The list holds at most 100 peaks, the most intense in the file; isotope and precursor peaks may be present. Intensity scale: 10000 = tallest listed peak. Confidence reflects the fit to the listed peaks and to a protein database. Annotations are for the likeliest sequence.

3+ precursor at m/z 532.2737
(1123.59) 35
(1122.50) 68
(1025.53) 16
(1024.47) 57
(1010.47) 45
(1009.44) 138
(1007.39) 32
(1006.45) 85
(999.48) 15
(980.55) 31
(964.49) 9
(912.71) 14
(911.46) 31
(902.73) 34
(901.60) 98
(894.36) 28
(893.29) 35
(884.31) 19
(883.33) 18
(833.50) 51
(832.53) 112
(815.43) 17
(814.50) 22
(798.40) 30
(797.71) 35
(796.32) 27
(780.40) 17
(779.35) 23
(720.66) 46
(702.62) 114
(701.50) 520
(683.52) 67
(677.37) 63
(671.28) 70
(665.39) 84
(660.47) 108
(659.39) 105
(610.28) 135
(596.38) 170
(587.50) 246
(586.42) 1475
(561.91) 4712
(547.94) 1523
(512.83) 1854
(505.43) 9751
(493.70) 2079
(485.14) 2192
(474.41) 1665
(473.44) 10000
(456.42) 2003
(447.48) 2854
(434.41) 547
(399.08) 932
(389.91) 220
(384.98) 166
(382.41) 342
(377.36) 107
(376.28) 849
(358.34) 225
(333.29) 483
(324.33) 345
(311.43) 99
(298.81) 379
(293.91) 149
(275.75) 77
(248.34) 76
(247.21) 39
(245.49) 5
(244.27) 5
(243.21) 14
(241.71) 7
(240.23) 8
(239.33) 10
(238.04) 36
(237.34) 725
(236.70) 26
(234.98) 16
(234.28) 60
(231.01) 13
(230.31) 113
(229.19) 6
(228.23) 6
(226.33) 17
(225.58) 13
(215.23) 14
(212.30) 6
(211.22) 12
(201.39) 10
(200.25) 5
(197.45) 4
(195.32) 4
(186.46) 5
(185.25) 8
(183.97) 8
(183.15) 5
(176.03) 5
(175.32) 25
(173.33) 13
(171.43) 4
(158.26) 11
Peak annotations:
ion	m/z
y1	376.28
y2	473.44
y2^2	237.34
y3	586.42
y4	701.50
b3^2	298.81
b4^2	382.41
b5^2	447.48
b6^2	505.43
b7^2	561.91
b4-H3PO4^2	333.29
b5-H3PO4^2	399.08
b7-H3PO4^2	512.83
b6-H3PO4^2 or y2-NH3	456.42
y1 isotope	377.36
y2 isotope	474.41
y3 isotope	587.50
y4 isotope	702.62
Best candidate: [TMT6plex]-QHTS[Phospho]MDLPK[TMT6plex]
Confidence in the match: 0.95
Other contenders: none in contention
Chemical formula: C60[13C]8H114N15[15N]2O22PS | Explained intensity: 79% | Bonds covered: 6 of 8 | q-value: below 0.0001 | Species: Homo sapiens | Measured neutral mass: 1593.799 Da | Stretches of unproven order: Q1-T3

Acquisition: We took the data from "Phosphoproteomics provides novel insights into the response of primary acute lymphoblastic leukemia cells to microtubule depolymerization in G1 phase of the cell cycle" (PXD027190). The specimen is from Homo sapiens. The sample: strain: ALL-5 primary acute lymphoblastic leukemia cells; material: cells (G1 phase, elutriated); health: acute lymphoblastic leukemia; medium: Iscove's Modified Dulbecco's Medium with supplements; extract: phosphopeptide enriched (TiO2 and Fe-NTA). The proteins had been digested by trypsin. The peptides were measured on Orbitrap Fusion Lumos. Fragment masses are of low resolution, good to about 0.5 m/z.